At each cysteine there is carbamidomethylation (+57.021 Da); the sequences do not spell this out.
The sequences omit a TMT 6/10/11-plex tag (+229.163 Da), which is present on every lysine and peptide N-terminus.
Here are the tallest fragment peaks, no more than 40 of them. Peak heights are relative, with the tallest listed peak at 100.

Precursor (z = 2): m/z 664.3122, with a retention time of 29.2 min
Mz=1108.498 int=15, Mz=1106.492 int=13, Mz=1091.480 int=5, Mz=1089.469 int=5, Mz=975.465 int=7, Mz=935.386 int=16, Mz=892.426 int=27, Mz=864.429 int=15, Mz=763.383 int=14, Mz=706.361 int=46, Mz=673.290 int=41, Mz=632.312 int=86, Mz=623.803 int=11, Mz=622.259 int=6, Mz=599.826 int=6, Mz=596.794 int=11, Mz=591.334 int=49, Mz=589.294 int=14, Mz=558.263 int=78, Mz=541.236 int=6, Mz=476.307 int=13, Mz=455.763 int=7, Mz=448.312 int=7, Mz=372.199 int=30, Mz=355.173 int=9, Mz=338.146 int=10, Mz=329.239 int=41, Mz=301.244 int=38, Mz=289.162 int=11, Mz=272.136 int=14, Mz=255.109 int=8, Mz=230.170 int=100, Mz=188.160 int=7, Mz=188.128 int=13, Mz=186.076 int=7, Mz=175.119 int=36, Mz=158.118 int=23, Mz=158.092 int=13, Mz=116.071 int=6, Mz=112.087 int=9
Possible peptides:
* VFDDGEM(ox)NR (confidence 0.99)
Modifications: oxidation on M7; Precursor error: +1.6 ppm; Bond coverage: 8 of 8; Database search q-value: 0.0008; Protein: Diacylglycerol kinase alpha (Dgka, O88673); Position in protein: 33-41; Species: Mus musculus; Order not fixed by the main ion series: none
Peak labels:
Mz=1108.498 int=15 ann=unassigned, Mz=1106.492 int=13 ann=unassigned, Mz=1091.480 int=5 ann=unassigned, Mz=1089.469 int=5 ann=unassigned, Mz=975.465 int=7 ann=b7-CH4SO, Mz=935.386 int=16 ann=y8-CH4SO, Mz=892.426 int=27 ann=b6, Mz=864.429 int=15 ann=a6, Mz=763.383 int=14 ann=b5, Mz=706.361 int=46 ann=b4, Mz=673.290 int=41 ann=y6-CH4SO, Mz=632.312 int=86 ann=prec-CH4SO^2, Mz=623.803 int=11 ann=unassigned, Mz=622.259 int=6 ann=y5, Mz=599.826 int=6 ann=unassigned, Mz=596.794 int=11 ann=unassigned, Mz=591.334 int=49 ann=b3, Mz=589.294 int=14 ann=unassigned, Mz=558.263 int=78 ann=y5-CH4SO, Mz=541.236 int=6 ann=unassigned, Mz=476.307 int=13 ann=b2, Mz=455.763 int=7 ann=unassigned, Mz=448.312 int=7 ann=a2, Mz=372.199 int=30 ann=y3-CH4SO, Mz=355.173 int=9 ann=unassigned, Mz=338.146 int=10 ann=unassigned, Mz=329.239 int=41 ann=b1, Mz=301.244 int=38 ann=a1, Mz=289.162 int=11 ann=y2, Mz=272.136 int=14 ann=y2-NH3, Mz=255.109 int=8 ann=unassigned, Mz=230.170 int=100 ann=whole tag, Mz=188.160 int=7 ann=unassigned, Mz=188.128 int=13 ann=unassigned, Mz=186.076 int=7 ann=unassigned, Mz=175.119 int=36 ann=y1, Mz=158.118 int=23 ann=unassigned, Mz=158.092 int=13 ann=y1-NH3, Mz=116.071 int=6 ann=unassigned, Mz=112.087 int=9 ann=imm. R-NH3

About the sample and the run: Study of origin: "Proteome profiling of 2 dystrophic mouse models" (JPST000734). This one is from Mus musculus. Recorded for this sample: strain: C57BL/6 background; material: tibialis anterior muscle; health: mixed: healthy and Duchenne muscular dystrophy models; multiplexed genotypes: wild type, mdx, mdx52 (3 mice each); fraction: IEF fraction 13. Protein digestion was performed with trypsin. Instrument used: Q Exactive. Fragmentation used: HCD.